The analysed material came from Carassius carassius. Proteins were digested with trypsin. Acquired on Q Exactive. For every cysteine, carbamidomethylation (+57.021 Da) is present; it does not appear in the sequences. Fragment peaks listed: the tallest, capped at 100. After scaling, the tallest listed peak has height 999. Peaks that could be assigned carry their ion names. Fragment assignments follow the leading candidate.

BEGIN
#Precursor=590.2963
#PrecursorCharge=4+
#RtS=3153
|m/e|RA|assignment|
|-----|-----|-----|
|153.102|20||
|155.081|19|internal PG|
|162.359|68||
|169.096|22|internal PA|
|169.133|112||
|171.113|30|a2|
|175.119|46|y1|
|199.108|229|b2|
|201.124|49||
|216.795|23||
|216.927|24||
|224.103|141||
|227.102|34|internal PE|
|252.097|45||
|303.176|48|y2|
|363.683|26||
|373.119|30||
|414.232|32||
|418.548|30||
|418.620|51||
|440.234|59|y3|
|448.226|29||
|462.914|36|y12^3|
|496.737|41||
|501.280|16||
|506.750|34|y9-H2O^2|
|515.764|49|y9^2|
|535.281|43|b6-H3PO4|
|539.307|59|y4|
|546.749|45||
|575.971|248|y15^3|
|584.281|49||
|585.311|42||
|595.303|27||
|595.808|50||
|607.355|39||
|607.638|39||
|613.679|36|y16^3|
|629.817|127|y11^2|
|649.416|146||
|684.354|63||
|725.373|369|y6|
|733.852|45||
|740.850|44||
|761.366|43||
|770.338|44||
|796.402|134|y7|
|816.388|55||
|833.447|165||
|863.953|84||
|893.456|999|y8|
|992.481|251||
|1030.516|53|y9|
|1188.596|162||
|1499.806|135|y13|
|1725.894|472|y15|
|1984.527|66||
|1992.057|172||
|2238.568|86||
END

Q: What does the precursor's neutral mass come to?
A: Subtract 1.00728 from the m/z and multiply the result by 4: 2357.156 Da.

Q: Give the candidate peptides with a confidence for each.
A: TPS(+79.97)PGLPELKVEHPAGEVHQR
Assignment confidence: confident

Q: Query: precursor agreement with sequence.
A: Using the theoretical m/z of 590.2955, one obtains an error of +1.3 ppm.

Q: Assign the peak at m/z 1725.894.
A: m/z 1725.894 is y15: the last 15 residues (PELKVEHPAGEVHQR), charge 1+.

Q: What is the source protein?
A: Reticulon (rtn1b, A0A6P6RNL2, Carassius auratus), residues 529 to 549.

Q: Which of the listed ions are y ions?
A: y1, y2, y3, y4, y6, y7, y8, y9, y11, y12, y13, y15 and y16.